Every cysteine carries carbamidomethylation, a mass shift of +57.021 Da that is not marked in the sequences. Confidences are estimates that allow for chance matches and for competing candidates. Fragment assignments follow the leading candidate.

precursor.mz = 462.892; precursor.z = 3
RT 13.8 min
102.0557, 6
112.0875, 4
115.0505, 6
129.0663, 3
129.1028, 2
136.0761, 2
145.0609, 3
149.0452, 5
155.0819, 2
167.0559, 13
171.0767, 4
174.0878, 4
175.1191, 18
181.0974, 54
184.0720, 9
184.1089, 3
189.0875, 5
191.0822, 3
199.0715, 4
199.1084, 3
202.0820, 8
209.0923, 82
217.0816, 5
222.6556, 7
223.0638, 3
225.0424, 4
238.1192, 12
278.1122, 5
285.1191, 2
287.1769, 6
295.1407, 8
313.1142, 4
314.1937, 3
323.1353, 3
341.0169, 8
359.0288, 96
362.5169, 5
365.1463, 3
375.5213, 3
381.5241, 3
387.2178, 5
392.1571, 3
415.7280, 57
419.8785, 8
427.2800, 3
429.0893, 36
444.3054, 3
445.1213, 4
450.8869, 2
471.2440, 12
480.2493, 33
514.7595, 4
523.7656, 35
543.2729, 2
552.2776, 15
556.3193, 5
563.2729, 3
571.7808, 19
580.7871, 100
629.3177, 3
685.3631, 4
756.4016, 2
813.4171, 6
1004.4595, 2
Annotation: y1 = 175.1191, y3 = 444.3054, y3++ = 222.6556, y4++ = 287.1769, y6++ = 387.2178, y7++ = 415.7280, y8++ = 480.2493, y9++ = 523.7656, y10++ = 552.2776, y11++ = 580.7871, y12++ = 629.3177, y12+++ = 419.8785, y2-NH3 = 314.1937, y3-NH3 = 427.2800, y4-NH3 = 556.3193, y5-NH3 = 685.3631, y6-NH3 = 756.4016, y7-NH3 = 813.4171, y8-H2O++ = 471.2440, y9-H2O++ = 514.7595, y10-H2O++ = 543.2729, y11-H2O++ = 571.7808, b2-H2O = 209.0923, b4-H2O = 323.1353, a1 = 102.0557, a2 = 199.1084, int(GG) = 115.0505, int(GA) = 129.0663, int(GS) = 145.0609, int(PG) = 155.0819, int(GGS-H2O) = 184.0720, int(SE-CO) = 189.0875, int(SE-H2O) = 199.0715, int(GGS) = 202.0820, int(SE) = 217.0816, imm R-NH3 = 112.0875
Best match: EPGGSEGAEEIRR 0.99
Modifications: none
Theoretical neutral mass: 1385.6535 Da
Explained intensity: 62%
Protein match: Thymidylate kinase (tmk, A1B3Z2)
Taxon: Paracoccus denitrificans
Observed mass: 1385.654 Da

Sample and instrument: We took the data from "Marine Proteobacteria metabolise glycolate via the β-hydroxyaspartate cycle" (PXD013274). The sample comes from Paracoccus denitrificans PD1222. Mid-exponential cells in minimal medium with succinate or glycolate; SDS lysis with heat and sonication, TCEP reduction, iodoacetamide alkylation, SP3 cleanup, trypsin digestion, C18 desalting; LC-MS/MS on Q Exactive. The protease here was trypsin. Which instrument? Q Exactive.